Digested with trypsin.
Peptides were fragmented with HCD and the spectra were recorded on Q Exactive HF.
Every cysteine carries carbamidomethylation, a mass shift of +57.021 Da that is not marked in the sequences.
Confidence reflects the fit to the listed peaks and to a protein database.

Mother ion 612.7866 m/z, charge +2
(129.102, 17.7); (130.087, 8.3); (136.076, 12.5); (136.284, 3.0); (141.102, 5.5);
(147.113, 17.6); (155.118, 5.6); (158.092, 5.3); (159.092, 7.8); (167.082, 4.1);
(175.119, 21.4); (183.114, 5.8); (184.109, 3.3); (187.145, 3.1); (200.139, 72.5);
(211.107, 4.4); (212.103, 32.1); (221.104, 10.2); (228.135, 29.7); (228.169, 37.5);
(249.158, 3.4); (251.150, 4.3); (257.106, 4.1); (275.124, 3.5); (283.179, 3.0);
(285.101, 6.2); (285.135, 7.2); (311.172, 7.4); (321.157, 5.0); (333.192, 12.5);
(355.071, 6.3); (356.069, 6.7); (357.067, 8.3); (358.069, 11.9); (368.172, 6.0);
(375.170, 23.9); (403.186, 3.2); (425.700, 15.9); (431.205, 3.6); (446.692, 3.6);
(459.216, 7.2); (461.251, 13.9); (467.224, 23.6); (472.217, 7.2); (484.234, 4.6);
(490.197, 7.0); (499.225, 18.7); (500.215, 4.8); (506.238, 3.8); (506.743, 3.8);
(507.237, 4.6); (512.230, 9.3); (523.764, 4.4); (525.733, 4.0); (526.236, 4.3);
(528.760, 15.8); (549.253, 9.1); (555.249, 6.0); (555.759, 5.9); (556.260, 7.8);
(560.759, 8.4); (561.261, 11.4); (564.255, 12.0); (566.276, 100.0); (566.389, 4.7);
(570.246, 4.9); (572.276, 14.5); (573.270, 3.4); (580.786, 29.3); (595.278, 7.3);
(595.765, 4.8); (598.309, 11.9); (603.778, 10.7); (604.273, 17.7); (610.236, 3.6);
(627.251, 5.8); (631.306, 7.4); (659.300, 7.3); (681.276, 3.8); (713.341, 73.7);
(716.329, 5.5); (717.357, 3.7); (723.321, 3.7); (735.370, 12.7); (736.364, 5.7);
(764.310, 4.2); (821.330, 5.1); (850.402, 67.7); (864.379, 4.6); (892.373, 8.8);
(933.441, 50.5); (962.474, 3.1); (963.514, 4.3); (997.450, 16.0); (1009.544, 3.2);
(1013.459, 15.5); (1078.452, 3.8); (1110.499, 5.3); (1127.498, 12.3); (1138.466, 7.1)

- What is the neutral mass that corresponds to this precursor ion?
  Evaluating 2 × (m/z − 1.00728) gives 1223.559 Da.

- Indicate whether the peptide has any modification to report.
  Yes, the peptide has oxidation on M3.

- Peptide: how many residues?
  A total of 9 residues.

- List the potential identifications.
  NIM(+15.99)HFPMYR (confidence 99%)

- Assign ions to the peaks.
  [(136.076, "Y immonium"), (158.092, "y1-NH3+"), (175.119, "y1+"), (200.139, "a2+"), (211.107, "b2-NH3+"), (228.135, "b2+"), (257.106, "M(+15.99)H-CO internal"), (275.124, "y4-NH3++"), (285.101, "M(+15.99)H internal"), (285.135, "HF internal"), (311.172, "b3-CH4SO+"), (321.157, "y2-NH3+"), (375.170, "b3+"), (425.700, "y6++"), (467.224, "y7-CH4SO++"), (484.234, "a4+"), (499.225, "y7++"), (512.230, "b4+"), (523.764, "y8-CH4SO++"), (525.733, "b8++"), (526.236, "b8++ iso1"), (549.253, "y4-NH3+"), (555.759, "y8++"), (556.260, "y8++ iso1"), (566.276, "y4+"), (580.786, "precursor-CH4SO++"), (603.778, "precursor-H2O++"), (604.273, "precursor-NH3++"), (631.306, "a5+"), (659.300, "b5+"), (713.341, "y5+"), (850.402, "y6+"), (933.441, "y7-CH4SO+"), (997.450, "y7+")]

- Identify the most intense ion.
  m/z 566.276 is assigned as y4+, that is, the last 4 residues (PMYR), charge 1+.

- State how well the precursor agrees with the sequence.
  Calculation gives m/z 612.7863, hence an error of +0.6 ppm.

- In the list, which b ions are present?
  b2, b3, b4, b5 and b8.

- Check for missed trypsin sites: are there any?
  None were missed.